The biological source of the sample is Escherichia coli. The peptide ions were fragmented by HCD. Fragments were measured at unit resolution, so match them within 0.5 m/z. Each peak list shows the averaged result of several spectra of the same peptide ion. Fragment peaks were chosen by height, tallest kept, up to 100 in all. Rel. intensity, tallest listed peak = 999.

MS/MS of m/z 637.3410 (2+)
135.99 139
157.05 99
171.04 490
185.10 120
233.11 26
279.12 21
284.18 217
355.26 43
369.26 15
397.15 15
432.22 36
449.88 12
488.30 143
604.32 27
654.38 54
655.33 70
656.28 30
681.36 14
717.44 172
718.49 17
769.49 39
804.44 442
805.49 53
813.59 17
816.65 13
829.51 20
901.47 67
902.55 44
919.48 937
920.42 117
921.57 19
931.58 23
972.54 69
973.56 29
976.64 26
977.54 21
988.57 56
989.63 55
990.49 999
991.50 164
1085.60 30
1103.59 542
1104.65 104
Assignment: AVLADSNDISLR (very strong, 99%)
Calculated mass: 1272.6674 Da
Source protein: Ion-translocating oxidoreductase complex subunit C (rsxC, P77611)
Annotated peaks: {"488.30": "y(4)", "717.44": "y(6)", "804.44": "y(7)", "919.48": "y(8)", "990.49": "y(9)", "1103.59": "y(10)", "171.04": "b(2)", "284.18": "b(3)", "355.26": "b(4)", "157.05": "y(1)-H2O", "901.47": "y(8)-H2O", "972.54": "y(9)-H2O", "1085.60": "y(10)-H2O", "654.38": "b(7)-NH3", "769.49": "b(8)-NH3", "718.49": "y(6) M+1", "805.49": "y(7) M+1", "902.55": "y(8)-H2O M+1", "920.42": "y(8) M+1", "991.50": "y(9) M+1", "1104.65": "y(10) M+1"}